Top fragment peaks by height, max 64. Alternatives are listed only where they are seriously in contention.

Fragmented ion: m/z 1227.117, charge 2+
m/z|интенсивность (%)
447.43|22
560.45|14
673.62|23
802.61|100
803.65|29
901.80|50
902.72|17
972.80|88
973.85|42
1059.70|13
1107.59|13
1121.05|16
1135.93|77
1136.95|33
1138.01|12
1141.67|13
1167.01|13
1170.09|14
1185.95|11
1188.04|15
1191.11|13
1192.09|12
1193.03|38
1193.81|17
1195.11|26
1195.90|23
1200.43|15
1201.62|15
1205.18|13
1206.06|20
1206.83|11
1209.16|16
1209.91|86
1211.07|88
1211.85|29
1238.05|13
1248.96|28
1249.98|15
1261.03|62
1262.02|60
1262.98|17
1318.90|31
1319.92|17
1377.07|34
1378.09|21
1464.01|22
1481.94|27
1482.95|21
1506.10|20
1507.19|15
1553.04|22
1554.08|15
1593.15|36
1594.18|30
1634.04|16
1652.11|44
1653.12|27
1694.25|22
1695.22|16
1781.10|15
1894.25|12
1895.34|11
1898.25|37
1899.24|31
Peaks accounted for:
447.43 → y5
560.45 → y6
673.62 → y7
802.61 → y8
803.65 → y8 isotope
901.80 → y9
902.72 → y9 isotope
972.80 → y10
973.85 → y10 isotope
1059.70 → b10-H2O
1135.93 → y11
1136.95 → y11 isotope
1248.96 → y12
1249.98 → y12 isotope
1318.90 → b12
1319.92 → b12 isotope
1377.07 → y13
1378.09 → y13 isotope
1464.01 → b13-H2O
1481.94 → b13
1482.95 → b13 isotope
1506.10 → y14
1507.19 → y14 isotope
1553.04 → b14
1554.08 → b14 isotope
1593.15 → y15
1594.18 → y15 isotope
1634.04 → b15-H2O
1652.11 → b15
1653.12 → b15 isotope
1694.25 → y16
1695.22 → y16 isotope
1781.10 → b16
1894.25 → b17
1895.34 → b17 isotope
1898.25 → y18
1899.24 → y18 isotope
Peptide matches:
1) VLEDVGM(+15.99)TSEQLYAVELLGGGTR	confident, 99%
Modified residues: oxidation on M7 | Elemental formula: C105H173N27O38S | Monoisotopic mass: 2452.2156 Da | Matched intensity: 62% | Cleavages seen: 13 of 22 | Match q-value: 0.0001 | Order taken from the database: V1-V5, G6-M7, G19-R23

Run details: The sample derives from Selaginella moellendorffii. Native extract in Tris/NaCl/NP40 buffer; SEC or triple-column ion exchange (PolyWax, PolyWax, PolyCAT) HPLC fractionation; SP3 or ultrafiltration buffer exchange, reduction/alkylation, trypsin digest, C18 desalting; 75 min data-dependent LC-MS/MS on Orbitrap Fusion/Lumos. Sample conditions: run type: fraction series; material: green tissue; extract: native protein extract, size exclusion chromatography; fraction: SEC fraction 20. Peptides were produced with trypsin as the protease. Instrument | Orbitrap Fusion Lumos. MS2 resolution: low (0.5 m/z tolerance).